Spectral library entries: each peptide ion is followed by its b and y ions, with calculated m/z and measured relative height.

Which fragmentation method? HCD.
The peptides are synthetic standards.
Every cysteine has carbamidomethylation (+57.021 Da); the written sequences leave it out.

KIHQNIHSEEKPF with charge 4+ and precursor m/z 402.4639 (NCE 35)
[
166.09: 86 = y1
190.13: 145 = b3++
242.19: 13 = b2
254.16: 18 = b4++
263.14: 1000 = y2
291.17: 5 = b7+++
311.18: 36 = b5++
320.18: 13 = b8+++
367.72: 8 = b6++
368.68: 11 = y6++
391.23: 83 = y3
410.20: 7 = y10+++
436.25: 27 = b7++
437.21: 108 = y7++
455.89: 214 = y11+++
493.58: 80 = y12+++
493.75: 28 = y8++
520.28: 78 = y4
544.29: 22 = b9++
550.77: 32 = y9++
608.81: 21 = b10++
614.80: 28 = y10++
621.35: 12 = b5
649.32: 39 = y5
683.33: 21 = y11++
734.43: 9 = b6
736.35: 61 = y6
873.41: 22 = y7
]

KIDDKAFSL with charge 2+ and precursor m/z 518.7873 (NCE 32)
[
132.10: 301 = y1
219.13: 926 = y2
242.19: 144 = b2
336.19: 30 = b6++
357.21: 152 = b3
366.20: 95 = y3
409.72: 150 = b7++
453.24: 124 = b8++
472.24: 316 = b4
565.33: 159 = y5
600.34: 204 = b5
671.37: 254 = b6
680.36: 236 = y6
795.39: 1000 = y7
818.44: 278 = b7
905.47: 67 = b8
908.47: 526 = y8
]

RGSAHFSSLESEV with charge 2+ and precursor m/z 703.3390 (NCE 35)
[
118.09: 135 = y1
328.67: 437 = b6++
334.16: 107 = y3
372.18: 731 = b7++
415.70: 904 = b8++
472.24: 213 = b9++
509.26: 1000 = b5
536.76: 519 = b10++
580.28: 198 = b11++
656.33: 340 = b6
743.36: 185 = b7
830.39: 312 = b8
943.47: 254 = b9
1072.52: 494 = b10
1159.55: 96 = b11
]

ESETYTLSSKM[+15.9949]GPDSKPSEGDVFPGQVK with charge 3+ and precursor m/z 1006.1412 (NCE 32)
[
147.11: 158 = y1
216.13: 114 = y4++
217.08: 289 = b2
246.18: 113 = y2
346.12: 113 = b3
431.26: 88 = y4
447.17: 177 = b4
528.31: 1000 = y5
630.32: 192 = y12++
675.38: 240 = y6
711.28: 74 = b6
737.88: 123 = y14++
774.45: 193 = y7
872.43: 115 = y17++
889.48: 60 = y8
945.95: 79 = y18++
946.50: 149 = y9
1010.00: 79 = y19++
1053.51: 120 = y20++
1075.54: 67 = y10
1097.03: 162 = y21++
1153.57: 111 = y22++
1162.57: 199 = y11
1204.09: 125 = y23++
1245.05: 78 = b23++
1259.63: 729 = y12
1336.15: 80 = y25++
1542.66: 88 = b14
]

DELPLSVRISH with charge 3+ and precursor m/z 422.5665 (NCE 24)
[
156.08: 83 = y1
243.11: 11 = y2
245.08: 375 = b2
306.18: 1 = y5++
349.70: 19 = y6++
356.19: 5 = y3
358.16: 27 = b3
406.24: 46 = y7++
454.77: 1000 = y8++
511.31: 308 = y9++
575.83: 3 = y10++
611.36: 14 = y5
698.39: 115 = y6
811.48: 48 = y7
908.53: 11 = y8
]

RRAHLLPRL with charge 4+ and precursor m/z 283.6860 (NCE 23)
[
157.11: 3 = b2++
174.44: 34 = b4+++
192.63: 10 = b3++
193.13: 42 = y3++
212.13: 17 = b5+++
261.16: 922 = b4++
288.20: 34 = y2
317.70: 588 = b5++
374.24: 26 = b6++
374.75: 11 = y6++
384.25: 30 = b3
385.26: 1000 = y3
498.34: 58 = y4
521.31: 75 = b4
611.42: 9 = y5
]

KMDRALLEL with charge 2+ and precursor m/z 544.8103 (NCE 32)
[
132.10: 1000 = y1
261.14: 294 = y2
479.26: 345 = b8++
715.39: 437 = b6
828.48: 771 = b7
829.48: 808 = y7
957.52: 530 = b8
960.52: 837 = y8
]

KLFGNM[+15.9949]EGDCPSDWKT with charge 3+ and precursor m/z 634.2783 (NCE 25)
[
120.07: 113 = y1
242.19: 124 = b2
248.16: 232 = y2
354.18: 117 = b6++
367.18: 503 = y6++
389.25: 187 = b3
418.70: 84 = b7++
434.24: 198 = y3
446.28: 29 = b4
447.19: 214 = y7++
504.73: 240 = b9++
533.22: 12 = y9++
549.27: 82 = y4
560.32: 100 = b5
584.74: 121 = b10++
597.74: 10 = y10++
633.27: 9 = b11++
636.30: 126 = y5
671.26: 17 = y11++
676.78: 16 = b12++
707.35: 104 = b6
733.35: 1000 = y6
756.79: 15 = y13++
827.34: 42 = b14++
830.32: 25 = y14++
836.40: 91 = b7
893.38: 220 = y7
1008.45: 413 = b9
1065.43: 112 = y9
1168.48: 181 = b10
1194.47: 25 = y10
1467.59: 24 = b13
]